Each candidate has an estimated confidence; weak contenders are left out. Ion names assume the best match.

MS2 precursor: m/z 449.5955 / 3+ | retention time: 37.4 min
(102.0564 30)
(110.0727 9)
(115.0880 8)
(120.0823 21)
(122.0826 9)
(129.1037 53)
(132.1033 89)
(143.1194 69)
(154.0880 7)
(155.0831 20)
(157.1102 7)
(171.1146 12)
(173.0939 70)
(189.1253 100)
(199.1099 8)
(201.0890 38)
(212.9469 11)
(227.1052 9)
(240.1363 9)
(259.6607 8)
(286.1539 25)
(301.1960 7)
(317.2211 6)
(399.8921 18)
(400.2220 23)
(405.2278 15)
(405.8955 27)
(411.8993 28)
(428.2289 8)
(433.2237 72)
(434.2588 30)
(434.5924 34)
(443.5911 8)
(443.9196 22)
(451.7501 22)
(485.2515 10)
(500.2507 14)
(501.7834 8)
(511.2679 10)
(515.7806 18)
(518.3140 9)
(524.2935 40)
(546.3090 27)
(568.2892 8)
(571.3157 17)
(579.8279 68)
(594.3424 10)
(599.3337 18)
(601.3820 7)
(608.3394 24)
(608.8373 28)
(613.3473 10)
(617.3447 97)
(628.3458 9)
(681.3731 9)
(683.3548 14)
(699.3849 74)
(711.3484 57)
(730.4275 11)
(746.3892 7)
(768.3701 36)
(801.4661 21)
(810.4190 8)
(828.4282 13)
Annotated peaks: 102.06 immonium E, 120.08 immonium F, 132.10 y1, 171.11 y2-H2O, 173.09 internal AE-CO, 189.13 y2, 201.09 internal AE, 286.15 b2, 301.20 y5^2+, 317.22 y3, 405.23 a3, 433.22 b3, 443.59 precursor-H2O^3+, 443.92 precursor-NH3^3+, 451.75 b7^2+, 485.25 internal AERQ, 515.78 b8^2+, 518.31 a4, 546.31 b4, 571.32 b9-NH3^2+, 579.83 b9^2+, 599.33 b5-H2O, 601.38 y5, 608.34 b10^2+, 608.84 b10^2+ M+1, 617.34 b5, 730.43 y6, 746.39 b6, 801.47 y7
Rank 1: REFIAERQKGL
Estimated confidence: high
Close rivals: none found
Modified residues: none
Molecular formula: C59H99N19O17
Calculated mass: 1345.7466 Da
Matched intensity: 56%
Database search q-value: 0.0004
Protein: PX domain-containing protein kinase-like protein (PXK, Q7Z7A4)
Taxon: Homo sapiens
Residues the ladder does not order: R1-E2

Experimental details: Source species: Homo sapiens. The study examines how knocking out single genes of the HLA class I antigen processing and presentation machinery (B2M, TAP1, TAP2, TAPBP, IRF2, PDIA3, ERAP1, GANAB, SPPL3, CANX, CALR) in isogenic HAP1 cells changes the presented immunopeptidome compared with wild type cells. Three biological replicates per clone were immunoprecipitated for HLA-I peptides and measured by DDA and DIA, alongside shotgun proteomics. Sample details: strain: HAP1; material: cultured cells; extract: HLA class I immunopeptides (W6/32 immunoprecipitation). Data were acquired on peptides that had not been treated with a protease. Acquisition: HCD on Q Exactive HF.